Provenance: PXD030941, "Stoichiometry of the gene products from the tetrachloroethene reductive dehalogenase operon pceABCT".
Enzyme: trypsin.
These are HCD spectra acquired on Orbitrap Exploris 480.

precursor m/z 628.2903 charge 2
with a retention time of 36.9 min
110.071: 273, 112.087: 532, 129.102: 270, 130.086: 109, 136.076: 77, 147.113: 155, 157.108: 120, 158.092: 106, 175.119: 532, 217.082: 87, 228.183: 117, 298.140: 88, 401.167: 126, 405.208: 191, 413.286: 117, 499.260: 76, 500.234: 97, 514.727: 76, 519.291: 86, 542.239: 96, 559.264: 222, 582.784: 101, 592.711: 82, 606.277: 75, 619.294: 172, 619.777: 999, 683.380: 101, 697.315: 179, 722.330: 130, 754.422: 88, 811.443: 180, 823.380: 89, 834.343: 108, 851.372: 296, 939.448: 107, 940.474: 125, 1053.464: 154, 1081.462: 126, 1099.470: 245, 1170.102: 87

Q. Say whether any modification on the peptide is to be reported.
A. Yes, the peptide bears carbamidomethylation on C2.

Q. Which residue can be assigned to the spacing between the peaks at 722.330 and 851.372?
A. Taking the difference yields 129.042, in agreement with glutamate (E), residue mass 129.043.

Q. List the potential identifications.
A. RC(+57.02)LEYETER (prob. 0.99)

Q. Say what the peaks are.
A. 112.087 imm(R-NH3) | 136.076 imm(Y) | 157.108 y1-H2O | 158.092 y1-NH3 | 175.119 y1 | 405.208 y3 | 542.239 b4-NH3 | 559.264 b4 | 619.777 precursor-NH3++ | 697.315 y5 | 722.330 b5 | 823.380 a6 | 834.343 b6-NH3 | 851.372 b6 | 939.448 y7 | 1053.464 a8 | 1081.462 b8 | 1099.470 y8

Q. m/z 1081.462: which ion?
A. Peak m/z 1081.462 -> b8: the first 8 residues (RCLEYETE), charge 1+.

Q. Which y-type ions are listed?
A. y1, y3, y5, y7 and y8.

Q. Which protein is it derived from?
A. Aspartyl/glutamyl-tRNA(Asn/Gln) amidotransferase subunit B (gatB, A0A857DJY0), residues 232 to 240.